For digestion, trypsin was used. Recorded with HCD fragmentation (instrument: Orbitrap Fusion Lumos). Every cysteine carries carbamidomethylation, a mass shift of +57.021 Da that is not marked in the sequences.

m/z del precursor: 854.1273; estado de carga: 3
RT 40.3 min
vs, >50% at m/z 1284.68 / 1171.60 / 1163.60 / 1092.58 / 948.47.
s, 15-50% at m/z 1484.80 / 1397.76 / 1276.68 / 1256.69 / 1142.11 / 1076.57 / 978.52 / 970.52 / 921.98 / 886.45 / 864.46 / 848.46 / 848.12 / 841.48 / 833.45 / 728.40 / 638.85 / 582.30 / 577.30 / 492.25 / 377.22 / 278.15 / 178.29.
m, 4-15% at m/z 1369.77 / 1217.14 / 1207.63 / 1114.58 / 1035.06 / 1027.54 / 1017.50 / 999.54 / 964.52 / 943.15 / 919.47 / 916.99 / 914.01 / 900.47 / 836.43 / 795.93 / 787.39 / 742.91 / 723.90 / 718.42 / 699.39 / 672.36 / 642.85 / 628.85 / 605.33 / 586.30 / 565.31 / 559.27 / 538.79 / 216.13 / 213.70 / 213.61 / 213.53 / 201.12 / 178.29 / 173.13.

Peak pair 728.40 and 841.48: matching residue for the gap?
The spacing comes out at 113.08. That corresponds to leucine or isoleucine (L/I), residue mass 113.08.

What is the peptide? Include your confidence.
1. SLLREEIEGSGILSKDDIIDVMK (prob. 99%)

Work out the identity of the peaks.
278.15 -> y2 | 377.22 -> y3 | 492.25 -> y4 | 605.33 -> y5 | 718.42 -> y6 | 833.45 -> y7 | 948.47 -> y8 | 1076.57 -> y9 | 538.79 -> y9(2+) | 1163.60 -> y10 | 582.30 -> y10(2+) | 1276.68 -> y11 | 638.85 -> y11(2+) | 723.90 -> y13(2+) | 795.93 -> y15(2+) | 916.99 -> y17(2+) | 201.12 -> b2 | 728.40 -> b6 | 841.48 -> b7 | 970.52 -> b8 | 1027.54 -> b9 | 1114.58 -> b10 | 1171.60 -> b11 | 586.30 -> b11(2+) | 1284.68 -> b12 | 642.85 -> b12(2+) | 1397.76 -> b13 | 699.39 -> b13(2+) | 1484.80 -> b14 | 742.91 -> b14(2+) | 864.46 -> b16(2+) | 921.98 -> b17(2+) | 978.52 -> b18(2+) | 1035.06 -> b19(2+) | 1092.58 -> b20(2+) | 1142.11 -> b21(2+) | 1207.63 -> b22(2+) | 577.30 -> b11-18(2+) | 173.13 -> a2 | 1256.69 -> a12 | 1369.77 -> a13 | 848.12 -> parent-18(3+) | 848.46 -> parent-17(3+) | 216.13 -> int(SK)

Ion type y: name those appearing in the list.
y2, y3, y4, y5, y6, y7, y8, y9, y10, y11, y13, y15 and y17.

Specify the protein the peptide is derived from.
DNA-directed RNA polymerase subunit beta (rpoB, P0A8V4), residues 408 to 430.

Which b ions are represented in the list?
b2, b6, b7, b8, b9, b10, b11, b12, b13, b14, b16, b17, b18, b19, b20, b21 and b22.